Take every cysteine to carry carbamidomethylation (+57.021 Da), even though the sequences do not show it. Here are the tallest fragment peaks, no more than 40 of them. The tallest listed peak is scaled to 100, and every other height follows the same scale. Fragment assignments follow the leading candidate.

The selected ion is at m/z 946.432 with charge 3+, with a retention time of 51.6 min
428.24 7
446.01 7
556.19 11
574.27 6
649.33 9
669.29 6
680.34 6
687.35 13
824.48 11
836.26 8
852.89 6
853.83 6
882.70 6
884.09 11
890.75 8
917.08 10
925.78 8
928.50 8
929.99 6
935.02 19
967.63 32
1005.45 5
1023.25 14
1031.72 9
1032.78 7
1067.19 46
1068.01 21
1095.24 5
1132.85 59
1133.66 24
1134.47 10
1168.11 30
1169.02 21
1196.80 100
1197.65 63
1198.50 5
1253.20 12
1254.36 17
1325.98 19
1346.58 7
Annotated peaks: b5-H2O at 428.24; b7-H2O at 556.19; b7 at 574.27; y7 at 649.33; b8-H2O at 687.35; y15++ at 824.48; y16++ at 852.89; y26+++ at 884.09; y17++ at 917.08; y18++ at 967.63; b11 at 1005.45; y19++ at 1031.72; y20++ at 1067.19; b21++ at 1095.24; y21++ at 1132.85; y22++ at 1168.11; y23++ at 1196.80; y24++ at 1253.20
Peptide matches:
#1 GMGSLGAMAQTQGSSDRYFQDSSAGAEK | 0.90
Elemental formula: C115H181N35O45S2; Monoisotopic mass: 2836.2392 Da; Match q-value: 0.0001; Observed mass: 2836.274 Da; Stretches of unproven order: G1-M2, G3-S4, S14-D21, S22-K28

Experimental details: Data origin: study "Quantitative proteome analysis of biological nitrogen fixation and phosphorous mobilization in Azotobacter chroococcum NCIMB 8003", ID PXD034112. Recorded for this sample: organism: Azotobacter chroococcum; strain: NCIMB 8003; material: cells. Proteins were cut into peptides with trypsin. Spectra from Orbitrap Fusion, fragmentation method CID. Fragments were measured at unit resolution, so match them within 0.5 m/z.